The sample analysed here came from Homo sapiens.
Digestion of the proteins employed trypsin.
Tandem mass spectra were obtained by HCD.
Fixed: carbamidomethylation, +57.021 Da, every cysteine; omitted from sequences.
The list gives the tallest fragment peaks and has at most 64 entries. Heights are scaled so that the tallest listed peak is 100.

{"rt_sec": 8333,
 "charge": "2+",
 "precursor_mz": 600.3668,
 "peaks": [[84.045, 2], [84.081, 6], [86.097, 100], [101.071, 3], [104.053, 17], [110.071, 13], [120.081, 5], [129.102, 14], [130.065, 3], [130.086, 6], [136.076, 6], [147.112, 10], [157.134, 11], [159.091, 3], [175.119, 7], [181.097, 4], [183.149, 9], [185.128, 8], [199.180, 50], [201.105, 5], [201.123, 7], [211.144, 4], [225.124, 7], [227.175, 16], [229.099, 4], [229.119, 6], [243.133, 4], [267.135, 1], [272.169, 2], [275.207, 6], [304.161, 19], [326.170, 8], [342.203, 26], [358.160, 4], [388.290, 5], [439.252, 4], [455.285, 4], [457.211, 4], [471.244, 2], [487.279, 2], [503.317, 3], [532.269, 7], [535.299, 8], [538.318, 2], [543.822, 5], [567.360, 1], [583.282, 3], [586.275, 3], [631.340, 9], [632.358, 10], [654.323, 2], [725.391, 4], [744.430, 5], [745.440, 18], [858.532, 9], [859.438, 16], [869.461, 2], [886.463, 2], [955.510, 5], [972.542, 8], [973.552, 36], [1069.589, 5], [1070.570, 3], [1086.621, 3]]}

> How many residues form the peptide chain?
The peptide is 10 residues long.

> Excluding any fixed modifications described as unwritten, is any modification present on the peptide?
None to report.

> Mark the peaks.
84.045 (immonium E-H2O), 84.081 (immonium K-NH3), 86.097 (immonium L/I), 129.102 (y(1)-H2O), 130.086 (y(1)-NH3), 147.112 (y(1)), 199.180 (a(2)), 201.123 (LD-CO internal), 225.124 (IE-H2O internal), 227.175 (b(2)), 229.119 (LD internal), 243.133 (IE internal), 275.207 (y(2)), 342.203 (b(3)), 358.160 (IED internal), 388.290 (y(3)), 455.285 (b(4)), 471.244 (DLIE internal), 487.279 (y(8)++), 503.317 (y(4)), 543.822 (y(9)++), 632.358 (y(5)), 745.440 (y(6)), 858.532 (y(7)), 973.552 (y(8))

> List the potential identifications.
#1 LLDLIEDLKK, 0.99
Probable second peptide in the scan: MPIDLVIDER [z=2] - 175.119 (y(1)), 229.099 (b(2)), 304.161 (y(2)), 457.211 (b(4)), 532.269 (y(4)), 631.340 (y(5)), 1069.589 (y(9))